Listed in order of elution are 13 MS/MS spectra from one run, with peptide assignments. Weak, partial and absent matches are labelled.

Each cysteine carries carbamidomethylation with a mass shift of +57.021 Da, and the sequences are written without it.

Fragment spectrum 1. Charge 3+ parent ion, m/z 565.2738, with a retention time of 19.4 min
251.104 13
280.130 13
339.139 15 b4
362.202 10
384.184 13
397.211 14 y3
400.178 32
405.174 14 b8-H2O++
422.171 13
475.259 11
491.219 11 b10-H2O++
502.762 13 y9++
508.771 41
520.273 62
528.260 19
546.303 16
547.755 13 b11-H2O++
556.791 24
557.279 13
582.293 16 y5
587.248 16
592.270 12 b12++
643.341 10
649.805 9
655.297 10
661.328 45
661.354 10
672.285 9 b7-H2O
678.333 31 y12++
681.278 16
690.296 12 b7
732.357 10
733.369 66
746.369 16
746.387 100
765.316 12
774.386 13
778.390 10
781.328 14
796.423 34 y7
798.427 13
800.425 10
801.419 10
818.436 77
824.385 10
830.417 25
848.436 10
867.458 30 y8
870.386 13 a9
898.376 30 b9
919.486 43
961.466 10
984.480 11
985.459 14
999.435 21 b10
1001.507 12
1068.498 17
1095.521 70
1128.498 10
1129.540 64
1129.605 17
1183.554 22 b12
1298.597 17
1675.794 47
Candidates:
- GGSHSYTHATIANYSK, probability 99%
Bonds covered: 8 of 15; Neutral mass: 1692.800 Da
Probably mixed in: NPTANISASQK, 2+, precursor 565.79. Ions: 362.20 is y3, 520.27 is y5, 818.44 is y8, 919.49 is y9, 984.48 is b10

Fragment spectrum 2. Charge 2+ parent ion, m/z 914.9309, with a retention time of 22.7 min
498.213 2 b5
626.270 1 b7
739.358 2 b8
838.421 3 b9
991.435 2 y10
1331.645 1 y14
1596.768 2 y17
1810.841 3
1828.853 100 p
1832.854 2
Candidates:
- TMGHAGAIVGGDEDTAQAK, probability 90%
Bonds covered: 5 of 18; Protein's organism: Chryseobacterium nematophagum; Neutral mass: 1827.847 Da

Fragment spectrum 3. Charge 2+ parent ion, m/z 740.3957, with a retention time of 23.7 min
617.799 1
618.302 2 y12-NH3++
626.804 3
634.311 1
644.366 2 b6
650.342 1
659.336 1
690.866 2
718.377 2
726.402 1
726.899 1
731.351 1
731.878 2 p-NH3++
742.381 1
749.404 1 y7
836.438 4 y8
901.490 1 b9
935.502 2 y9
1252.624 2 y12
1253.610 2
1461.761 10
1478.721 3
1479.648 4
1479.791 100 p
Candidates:
- KVETSVSGLTTTEK, probability 90%
Bonds covered: 5 of 13; Protein's organism: Chryseobacterium nematophagum; Neutral mass: 1478.777 Da

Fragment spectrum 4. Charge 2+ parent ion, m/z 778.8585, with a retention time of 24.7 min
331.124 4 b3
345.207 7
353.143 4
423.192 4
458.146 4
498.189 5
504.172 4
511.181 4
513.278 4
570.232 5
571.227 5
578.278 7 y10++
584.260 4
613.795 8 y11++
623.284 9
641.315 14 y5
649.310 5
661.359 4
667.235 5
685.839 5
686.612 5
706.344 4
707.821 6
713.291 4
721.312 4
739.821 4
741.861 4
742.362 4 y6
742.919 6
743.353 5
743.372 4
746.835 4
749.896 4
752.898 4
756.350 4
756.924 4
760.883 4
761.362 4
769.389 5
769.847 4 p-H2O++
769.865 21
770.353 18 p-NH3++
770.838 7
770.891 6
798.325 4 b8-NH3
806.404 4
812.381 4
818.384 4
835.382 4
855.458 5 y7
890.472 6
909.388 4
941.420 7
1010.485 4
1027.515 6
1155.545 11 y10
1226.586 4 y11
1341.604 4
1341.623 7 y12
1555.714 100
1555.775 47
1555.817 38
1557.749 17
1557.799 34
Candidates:
- NTDAEGNITETTYK, probability 90%
Bonds covered: 6 of 13; Neutral mass: 1555.702 Da

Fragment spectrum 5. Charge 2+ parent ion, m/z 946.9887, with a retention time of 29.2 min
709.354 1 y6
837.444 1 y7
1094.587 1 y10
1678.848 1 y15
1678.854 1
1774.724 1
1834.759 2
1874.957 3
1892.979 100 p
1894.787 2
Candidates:
- ITQNDQVGSIKFENATK, probability 90%
Bonds covered: 4 of 16; Neutral mass: 1891.963 Da

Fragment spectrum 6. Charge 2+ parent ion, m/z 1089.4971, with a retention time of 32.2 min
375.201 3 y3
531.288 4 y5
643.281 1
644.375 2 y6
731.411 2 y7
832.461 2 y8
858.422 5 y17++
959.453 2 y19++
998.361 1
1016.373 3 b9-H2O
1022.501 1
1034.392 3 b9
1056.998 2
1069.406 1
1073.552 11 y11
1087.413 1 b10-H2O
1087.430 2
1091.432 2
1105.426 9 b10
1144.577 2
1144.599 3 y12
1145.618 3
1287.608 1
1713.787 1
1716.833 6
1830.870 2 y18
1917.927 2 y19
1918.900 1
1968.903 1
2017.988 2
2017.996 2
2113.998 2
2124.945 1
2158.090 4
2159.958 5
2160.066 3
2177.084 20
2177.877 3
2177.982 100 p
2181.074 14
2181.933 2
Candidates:
- EMSDPNM(ox)NVAPGSTSLGVEAR, probability 99%
Bonds covered: 10 of 20; Protein's organism: Chryseobacterium nematophagum; Neutral mass: 2176.980 Da

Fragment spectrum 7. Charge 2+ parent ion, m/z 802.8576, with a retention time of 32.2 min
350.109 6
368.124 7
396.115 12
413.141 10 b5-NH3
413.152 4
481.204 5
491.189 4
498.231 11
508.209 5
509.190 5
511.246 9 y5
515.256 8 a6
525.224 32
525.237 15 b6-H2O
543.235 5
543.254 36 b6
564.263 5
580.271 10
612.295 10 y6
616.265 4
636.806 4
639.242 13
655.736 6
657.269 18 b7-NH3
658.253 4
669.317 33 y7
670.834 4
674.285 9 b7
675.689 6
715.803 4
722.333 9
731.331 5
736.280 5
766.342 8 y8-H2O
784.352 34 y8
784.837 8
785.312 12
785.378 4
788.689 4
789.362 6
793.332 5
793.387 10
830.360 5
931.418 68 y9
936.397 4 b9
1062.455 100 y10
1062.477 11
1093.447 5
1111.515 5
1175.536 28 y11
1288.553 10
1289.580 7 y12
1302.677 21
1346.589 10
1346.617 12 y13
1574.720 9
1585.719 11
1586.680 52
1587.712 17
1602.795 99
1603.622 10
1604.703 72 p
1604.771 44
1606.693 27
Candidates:
- GSNGNIMFDGTGGSYK, probability 99%
Bonds covered: 9 of 15; Protein's organism: Chryseobacterium nematophagum; Neutral mass: 1603.701 Da

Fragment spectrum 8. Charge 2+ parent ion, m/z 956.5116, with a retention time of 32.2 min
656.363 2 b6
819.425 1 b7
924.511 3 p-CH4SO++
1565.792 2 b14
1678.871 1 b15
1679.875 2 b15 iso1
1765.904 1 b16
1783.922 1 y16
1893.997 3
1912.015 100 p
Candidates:
- KADIEVYDM(ox)SGKLVISK, probability 90%
Bonds covered: 6 of 16; Neutral mass: 1911.009 Da

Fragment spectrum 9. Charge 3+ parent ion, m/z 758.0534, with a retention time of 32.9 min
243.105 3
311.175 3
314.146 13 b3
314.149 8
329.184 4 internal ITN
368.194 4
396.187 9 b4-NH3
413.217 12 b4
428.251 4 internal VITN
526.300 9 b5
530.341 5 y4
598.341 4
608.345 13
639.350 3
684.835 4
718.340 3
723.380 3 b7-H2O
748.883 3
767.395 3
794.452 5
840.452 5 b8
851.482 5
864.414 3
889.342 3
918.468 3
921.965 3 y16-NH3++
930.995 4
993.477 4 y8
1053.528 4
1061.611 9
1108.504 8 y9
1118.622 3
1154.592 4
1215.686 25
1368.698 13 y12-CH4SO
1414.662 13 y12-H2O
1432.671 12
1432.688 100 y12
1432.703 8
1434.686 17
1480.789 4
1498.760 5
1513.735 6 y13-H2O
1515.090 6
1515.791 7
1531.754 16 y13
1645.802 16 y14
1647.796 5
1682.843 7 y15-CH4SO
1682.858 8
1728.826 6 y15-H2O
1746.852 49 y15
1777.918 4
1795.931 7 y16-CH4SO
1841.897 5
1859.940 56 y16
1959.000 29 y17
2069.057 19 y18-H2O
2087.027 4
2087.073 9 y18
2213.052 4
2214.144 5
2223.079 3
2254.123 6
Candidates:
- ANQVITNVPNIDM(ox)NSDLKNR, probability 99%
Bonds covered: 10 of 19; Protein's organism: Chryseobacterium nematophagum; Neutral mass: 2271.138 Da

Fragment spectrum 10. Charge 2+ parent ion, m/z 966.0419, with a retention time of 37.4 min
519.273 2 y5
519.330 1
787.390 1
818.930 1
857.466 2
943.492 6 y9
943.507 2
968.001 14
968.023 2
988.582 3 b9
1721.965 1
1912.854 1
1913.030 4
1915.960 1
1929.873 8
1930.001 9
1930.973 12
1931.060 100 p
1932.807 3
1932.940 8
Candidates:
- KGVVYTLNIPVNNPSSTK, probability 60%
- anything else, probability 40%
Neutral mass: 1930.069 Da

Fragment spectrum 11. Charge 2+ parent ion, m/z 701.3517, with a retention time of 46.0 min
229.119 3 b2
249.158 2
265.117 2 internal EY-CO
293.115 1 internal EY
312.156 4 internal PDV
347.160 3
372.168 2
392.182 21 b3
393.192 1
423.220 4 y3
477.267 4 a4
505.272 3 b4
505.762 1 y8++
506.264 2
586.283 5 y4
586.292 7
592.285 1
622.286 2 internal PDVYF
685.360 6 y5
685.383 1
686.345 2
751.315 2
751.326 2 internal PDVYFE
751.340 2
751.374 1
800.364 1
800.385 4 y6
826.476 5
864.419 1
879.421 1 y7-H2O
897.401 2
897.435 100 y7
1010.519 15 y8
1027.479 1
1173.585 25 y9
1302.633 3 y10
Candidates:
- VEYLPDVYFEK, probability 99%
Bonds covered: 8 of 10; Neutral mass: 1400.689 Da

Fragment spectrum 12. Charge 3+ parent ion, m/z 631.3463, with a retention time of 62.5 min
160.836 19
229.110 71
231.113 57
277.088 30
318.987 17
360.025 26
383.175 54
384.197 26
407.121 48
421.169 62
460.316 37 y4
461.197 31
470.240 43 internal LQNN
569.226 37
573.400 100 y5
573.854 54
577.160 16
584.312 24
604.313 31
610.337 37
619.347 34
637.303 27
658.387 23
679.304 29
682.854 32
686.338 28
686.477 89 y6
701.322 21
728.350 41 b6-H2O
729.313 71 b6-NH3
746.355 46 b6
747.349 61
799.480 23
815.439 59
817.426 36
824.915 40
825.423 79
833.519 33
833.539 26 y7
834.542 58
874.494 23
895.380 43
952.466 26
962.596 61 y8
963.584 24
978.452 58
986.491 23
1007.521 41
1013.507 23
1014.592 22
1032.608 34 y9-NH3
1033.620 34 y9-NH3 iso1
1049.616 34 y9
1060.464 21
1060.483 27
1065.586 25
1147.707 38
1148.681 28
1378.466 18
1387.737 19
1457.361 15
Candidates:
- EFLQNNPSEFILLSIK, probability 90%
Bonds covered: 7 of 15; Neutral mass: 1891.017 Da

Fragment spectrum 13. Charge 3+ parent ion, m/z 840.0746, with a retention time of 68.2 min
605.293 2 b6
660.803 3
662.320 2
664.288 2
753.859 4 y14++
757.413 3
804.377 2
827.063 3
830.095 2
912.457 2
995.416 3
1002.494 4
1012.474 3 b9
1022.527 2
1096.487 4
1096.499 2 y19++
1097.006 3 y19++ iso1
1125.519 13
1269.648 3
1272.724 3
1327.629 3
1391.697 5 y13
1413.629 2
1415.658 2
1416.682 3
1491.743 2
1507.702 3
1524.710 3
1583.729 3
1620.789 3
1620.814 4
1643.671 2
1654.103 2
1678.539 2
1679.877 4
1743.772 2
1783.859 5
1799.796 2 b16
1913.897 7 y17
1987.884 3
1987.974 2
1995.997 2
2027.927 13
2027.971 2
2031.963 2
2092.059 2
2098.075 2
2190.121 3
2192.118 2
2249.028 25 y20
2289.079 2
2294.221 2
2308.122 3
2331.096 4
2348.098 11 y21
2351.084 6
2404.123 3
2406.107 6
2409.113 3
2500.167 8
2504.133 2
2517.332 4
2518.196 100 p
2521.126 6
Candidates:
- LGVGYDMYLDDMNRVGISVEGSK, probability 90%
Bonds covered: 7 of 22; Protein's organism: Chryseobacterium nematophagum; Neutral mass: 2517.202 Da

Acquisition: The biological material was derived from Chryseobacterium nematophagum. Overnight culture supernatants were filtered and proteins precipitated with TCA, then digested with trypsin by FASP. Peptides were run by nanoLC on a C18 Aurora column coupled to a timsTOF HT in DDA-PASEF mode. Sample details: material: culture supernatant (secreted proteins); genotype: wild type; time: overnight culture; extract: TCA precipitation. The protease here was trypsin. What were the spectra measured on? timsTOF HT.